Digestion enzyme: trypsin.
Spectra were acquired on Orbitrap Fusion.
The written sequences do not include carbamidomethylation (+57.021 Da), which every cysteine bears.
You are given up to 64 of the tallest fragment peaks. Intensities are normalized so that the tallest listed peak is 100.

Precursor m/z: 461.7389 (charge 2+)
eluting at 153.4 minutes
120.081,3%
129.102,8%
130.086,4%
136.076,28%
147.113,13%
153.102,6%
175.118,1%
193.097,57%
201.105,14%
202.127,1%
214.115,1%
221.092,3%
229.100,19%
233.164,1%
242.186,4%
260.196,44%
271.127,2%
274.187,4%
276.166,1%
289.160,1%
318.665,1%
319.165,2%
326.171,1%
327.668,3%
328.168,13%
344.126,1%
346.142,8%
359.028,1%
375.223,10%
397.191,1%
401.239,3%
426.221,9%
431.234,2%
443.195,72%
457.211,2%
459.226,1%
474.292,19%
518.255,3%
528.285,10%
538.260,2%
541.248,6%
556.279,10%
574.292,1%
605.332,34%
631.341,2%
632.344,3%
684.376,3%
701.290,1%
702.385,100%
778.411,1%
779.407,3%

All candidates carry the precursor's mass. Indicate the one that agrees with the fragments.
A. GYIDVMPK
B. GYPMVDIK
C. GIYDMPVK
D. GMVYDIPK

B
Matches among the b and y ions: 3 for A, 7 for B, 1 for C and 1 for D.

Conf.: 99%
Matched peaks: 147.113 y1 | 260.196 y2 | 375.223 y3 | 474.292 y4 | 605.332 y5 | 702.385 y6 | 221.092 b2 | 129.102 y1-18 | 130.086 y1-17 | 242.186 y2-18 | 684.376 y6-18 | 193.097 a2 | 201.105 int PM-28 | 229.100 int PM | 328.168 int PMV | 346.142 int MVD | 443.195 int PMVD | 459.226 int MVDI | 556.279 int PMVDI | 136.076 Imm-Y